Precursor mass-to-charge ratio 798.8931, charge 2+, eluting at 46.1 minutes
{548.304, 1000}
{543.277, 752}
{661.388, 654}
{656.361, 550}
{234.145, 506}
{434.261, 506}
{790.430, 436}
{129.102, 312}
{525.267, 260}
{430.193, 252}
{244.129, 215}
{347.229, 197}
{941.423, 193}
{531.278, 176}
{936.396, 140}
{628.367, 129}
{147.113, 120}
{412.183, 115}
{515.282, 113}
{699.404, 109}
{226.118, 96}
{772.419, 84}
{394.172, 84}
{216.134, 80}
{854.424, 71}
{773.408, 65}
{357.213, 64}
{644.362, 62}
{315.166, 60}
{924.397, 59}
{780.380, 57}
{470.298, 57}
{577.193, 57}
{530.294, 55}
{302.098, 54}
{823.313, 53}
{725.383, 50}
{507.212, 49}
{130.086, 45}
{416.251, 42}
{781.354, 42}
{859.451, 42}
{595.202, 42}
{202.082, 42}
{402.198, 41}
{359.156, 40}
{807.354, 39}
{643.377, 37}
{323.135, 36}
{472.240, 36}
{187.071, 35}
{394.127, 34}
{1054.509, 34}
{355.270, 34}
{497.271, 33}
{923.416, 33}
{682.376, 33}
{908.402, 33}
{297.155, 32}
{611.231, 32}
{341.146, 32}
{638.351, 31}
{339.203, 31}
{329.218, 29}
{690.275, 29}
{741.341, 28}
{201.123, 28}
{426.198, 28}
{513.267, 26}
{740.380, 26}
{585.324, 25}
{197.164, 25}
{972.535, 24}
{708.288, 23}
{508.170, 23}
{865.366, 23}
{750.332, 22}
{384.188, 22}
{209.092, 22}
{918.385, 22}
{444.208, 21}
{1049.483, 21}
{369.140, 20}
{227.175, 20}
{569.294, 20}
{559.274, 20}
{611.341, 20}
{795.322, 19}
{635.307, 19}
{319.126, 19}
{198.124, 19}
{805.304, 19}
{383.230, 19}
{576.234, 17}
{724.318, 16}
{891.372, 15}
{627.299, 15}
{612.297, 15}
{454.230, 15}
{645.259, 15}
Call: ADDKIIC[Trioxidation]EINSLSK
How sure: good, 90%
PTMs: trioxidation on C7; Elemental formula: C65H113N17O27S; Calculated monoisotopic mass: 1595.7713 Da; Error: +0.2 ppm; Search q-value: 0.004; Precursor neutral mass: 1595.772 Da
Marked peaks: 129.102 (y1-H2O) | 130.086 (y1-NH3) | 147.113 (y1) | 187.071 (b2) | 201.123 (SL internal) | 202.082 (NS internal) | 216.134 (y2-H2O) | 227.175 (II internal) | 234.145 (y2) | 244.129 (DK internal) | 297.155 (INS-H2O internal) | 302.098 (b3) | 315.166 (INS internal) | 329.218 (y3-H2O) | 347.229 (y3) | 355.270 (KII internal) | 357.213 (DKI internal) | 359.156 (DDK internal) | 394.127 (IC[Trioxidation]E internal) | 402.198 (a4) | 412.183 (b4-H2O) | 416.251 (y4-H2O) | 430.193 (b4) | 434.261 (y4) | 444.208 (EINS internal) | 470.298 (DKII internal) | 472.240 (DDKI internal) | 507.212 (IIC[Trioxidation]E internal) | 508.170 (C[Trioxidation]EIN internal) | 515.282 (a5) | 525.267 (b5-H2O) | 530.294 (y5-H2O) | 531.278 (y5-NH3) | 543.277 (b5) | 548.304 (y5) | 628.367 (a6) | 638.351 (b6-H2O) | 643.377 (y6-H2O) | 644.362 (y6-NH3) | 656.361 (b6) | 661.388 (y6) | 772.419 (y7-H2O) | 773.408 (y7-NH3) | 790.430 (y7) | 807.354 (b7) | 908.402 (a8) | 918.385 (b8-H2O) | 923.416 (y8-H2O) | 924.397 (y8-NH3) | 936.396 (b8) | 941.423 (y8) | 1049.483 (b9) | 1054.509 (y9)

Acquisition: The sample was sourced from Prevotella intermedia ATCC 25611 = DSM 20706. Experimental condition: strain: ATCC 25611. Protein cleavage by trypsin. Analysis was carried out on Orbitrap Fusion Lumos.